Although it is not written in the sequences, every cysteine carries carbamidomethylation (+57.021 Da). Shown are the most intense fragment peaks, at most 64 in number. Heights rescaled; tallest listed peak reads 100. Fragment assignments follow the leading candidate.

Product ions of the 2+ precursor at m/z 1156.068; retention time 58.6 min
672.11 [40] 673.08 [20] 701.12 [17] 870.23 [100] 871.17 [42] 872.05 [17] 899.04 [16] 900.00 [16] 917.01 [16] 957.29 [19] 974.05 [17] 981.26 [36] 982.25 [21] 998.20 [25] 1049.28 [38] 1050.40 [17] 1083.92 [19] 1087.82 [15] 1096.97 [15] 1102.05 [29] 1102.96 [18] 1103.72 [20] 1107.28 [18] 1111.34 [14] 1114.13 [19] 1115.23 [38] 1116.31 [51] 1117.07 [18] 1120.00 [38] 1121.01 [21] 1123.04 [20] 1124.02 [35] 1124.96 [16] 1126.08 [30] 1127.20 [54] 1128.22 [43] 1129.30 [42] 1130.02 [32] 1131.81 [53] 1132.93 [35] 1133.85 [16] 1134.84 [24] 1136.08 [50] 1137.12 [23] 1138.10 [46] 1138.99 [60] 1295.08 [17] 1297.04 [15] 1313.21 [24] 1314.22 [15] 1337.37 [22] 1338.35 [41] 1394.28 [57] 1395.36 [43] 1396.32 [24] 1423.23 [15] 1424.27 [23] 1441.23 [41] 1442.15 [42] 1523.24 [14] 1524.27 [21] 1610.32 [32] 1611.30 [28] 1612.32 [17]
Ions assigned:
mz,ion
672.11,y6
870.23,y8 +PT
998.20,y9 +Q
1127.20,y10 +E
1337.37,y12 +PI
1394.28,y13 +G
701.12,b7
917.01,b9 +SE
974.05,b10 +G
1313.21,b13 +PIE
1441.23,b14 +Q
899.04,b9-18
1423.23,b14-18
1424.27,b14-17
871.17,y8 13C
1128.22,y10 13C
1314.22,b13 13C
1395.36,y13 13C
1442.15,b14 13C
Leading candidate: DVGDSNLSEGPIEQPTPLSEVK
Certainty: strong, 90%
Modifications: none
Chemical formula: C98H159N25O39
Cleavages seen: 7 of 21
Observed mass: 2310.121 Da
Order not fixed by the main ion series: D1-L7, S8-E9, P11-I12, P15-T16, P17-K22

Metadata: Peptides were generated by digestion with trypsin. Acquired with CID fragmentation. Fragment masses are of low resolution, good to about 0.5 m/z.